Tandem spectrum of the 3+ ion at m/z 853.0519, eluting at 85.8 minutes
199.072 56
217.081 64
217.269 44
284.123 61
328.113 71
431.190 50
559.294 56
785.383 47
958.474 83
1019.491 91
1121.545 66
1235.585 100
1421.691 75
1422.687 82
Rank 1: ESESSPGEFSVSVNYGDQVQHFK
Confidence: highly likely, 90%
Modified residues: none | Molecular formula: C111H161N29O41 | Calculated monoisotopic mass: 2556.1405 Da | Mass error: -2.6 ppm | Organism: Mus musculus | Neutral mass: 2556.134 Da
Fragment matches:
199.072: b2-18
217.081: b2
284.123: internal-PGE
328.113: b3-18
431.190: internal-PGEF
559.294: y4
958.474: y8
1019.491: y18(2+)
1121.545: y9
1235.585: y10
1421.691: y12
1422.687: y12 isotope

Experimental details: Sampled organism(s): Mus musculus. Digestion enzyme: trypsin. MS instrument: Orbitrap Exploris 480 | fragmentation: HCD.